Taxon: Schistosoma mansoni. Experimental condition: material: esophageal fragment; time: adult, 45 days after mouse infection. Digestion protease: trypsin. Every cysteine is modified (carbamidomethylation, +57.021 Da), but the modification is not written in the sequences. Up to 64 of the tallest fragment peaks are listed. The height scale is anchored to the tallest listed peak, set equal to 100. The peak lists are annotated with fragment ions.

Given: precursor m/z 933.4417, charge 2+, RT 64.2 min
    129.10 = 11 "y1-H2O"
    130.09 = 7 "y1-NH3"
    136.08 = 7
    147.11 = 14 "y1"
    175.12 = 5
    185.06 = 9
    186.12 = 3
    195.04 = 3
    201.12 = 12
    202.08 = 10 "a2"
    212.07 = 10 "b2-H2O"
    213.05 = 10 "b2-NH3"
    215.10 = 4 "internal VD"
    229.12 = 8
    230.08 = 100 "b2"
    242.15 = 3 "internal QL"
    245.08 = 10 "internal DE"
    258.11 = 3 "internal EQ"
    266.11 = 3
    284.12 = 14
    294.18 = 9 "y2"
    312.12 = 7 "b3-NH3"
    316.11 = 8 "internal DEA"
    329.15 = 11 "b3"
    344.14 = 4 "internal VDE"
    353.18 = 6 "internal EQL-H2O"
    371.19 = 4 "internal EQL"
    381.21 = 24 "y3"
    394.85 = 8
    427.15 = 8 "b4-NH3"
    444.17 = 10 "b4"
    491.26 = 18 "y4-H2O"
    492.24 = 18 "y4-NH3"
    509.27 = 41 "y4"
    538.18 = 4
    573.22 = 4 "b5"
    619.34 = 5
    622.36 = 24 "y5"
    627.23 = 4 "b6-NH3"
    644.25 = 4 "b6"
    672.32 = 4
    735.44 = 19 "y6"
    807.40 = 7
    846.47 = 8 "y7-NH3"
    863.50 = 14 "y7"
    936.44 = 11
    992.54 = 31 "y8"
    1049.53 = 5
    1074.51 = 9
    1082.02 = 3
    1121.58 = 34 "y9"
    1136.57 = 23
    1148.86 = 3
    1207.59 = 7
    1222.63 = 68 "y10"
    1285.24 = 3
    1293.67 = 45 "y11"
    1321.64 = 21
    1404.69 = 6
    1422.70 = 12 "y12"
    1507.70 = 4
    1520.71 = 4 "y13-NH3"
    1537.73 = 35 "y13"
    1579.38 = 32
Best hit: DNVDEATEEQLIQSFK
How sure: 99%
Elemental formula: C79H124N20O32 | Error: -0.1 ppm | Cleavages seen: 14 of 15 | From protein: Putative alpha-actinin (G4VBW4) | Location: 833-848 | Species: Schistosoma mansoni | Precursor neutral mass: 1864.869 Da